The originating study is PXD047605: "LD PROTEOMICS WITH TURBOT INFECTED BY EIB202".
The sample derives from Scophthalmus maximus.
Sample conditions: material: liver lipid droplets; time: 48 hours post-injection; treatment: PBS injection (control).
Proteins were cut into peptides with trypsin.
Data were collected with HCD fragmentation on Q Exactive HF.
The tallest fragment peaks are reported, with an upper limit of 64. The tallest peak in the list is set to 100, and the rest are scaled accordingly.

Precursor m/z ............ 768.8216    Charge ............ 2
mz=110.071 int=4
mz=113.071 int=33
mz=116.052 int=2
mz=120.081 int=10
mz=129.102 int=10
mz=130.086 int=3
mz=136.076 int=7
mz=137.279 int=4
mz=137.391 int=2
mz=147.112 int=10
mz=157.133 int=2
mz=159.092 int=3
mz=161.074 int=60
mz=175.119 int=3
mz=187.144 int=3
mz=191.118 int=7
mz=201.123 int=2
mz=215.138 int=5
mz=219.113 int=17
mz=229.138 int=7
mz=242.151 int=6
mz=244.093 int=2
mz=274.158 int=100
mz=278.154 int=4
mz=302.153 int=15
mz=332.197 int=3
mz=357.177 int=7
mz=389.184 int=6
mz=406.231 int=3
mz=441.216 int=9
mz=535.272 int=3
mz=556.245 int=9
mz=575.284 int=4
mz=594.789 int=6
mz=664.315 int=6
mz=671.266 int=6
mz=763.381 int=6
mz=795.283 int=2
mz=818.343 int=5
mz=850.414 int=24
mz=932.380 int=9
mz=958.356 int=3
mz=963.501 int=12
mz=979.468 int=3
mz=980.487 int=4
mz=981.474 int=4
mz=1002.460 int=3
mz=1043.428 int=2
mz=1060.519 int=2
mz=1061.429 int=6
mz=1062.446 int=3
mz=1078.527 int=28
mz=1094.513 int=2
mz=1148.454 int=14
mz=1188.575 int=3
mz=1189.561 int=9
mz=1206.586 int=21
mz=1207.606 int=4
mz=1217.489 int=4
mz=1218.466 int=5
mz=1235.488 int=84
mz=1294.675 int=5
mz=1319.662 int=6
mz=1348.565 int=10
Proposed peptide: [+57.0215]-MISSENFDDYMK 75%; or M[+57.0215]ISSENFDDYMK 10%
What each peak is, taking the likeliest candidate: 274.158 [a_2], 1235.488 [y_10], 161.074 [a_1], 302.153 [b_2], 1148.454 [y_9], 120.081 [F immonium], 129.102 [y_1-H2O], 147.112 [y_1], 1348.565 [y_11], 556.245 [y_4], 932.380 [y_7], 441.216 [y_3], 136.076 [Y immonium], 671.266 [y_5], 389.184 [b_3], 1061.429 [y_8], 1218.466 [y_10-NH3], 818.343 [y_6], 1217.489 [y_10-H2O], 278.154 [y_2], 130.086 [y_1-NH3], 1043.428 [y_8-H2O], 201.123 [internal IS], 244.093 [internal EN]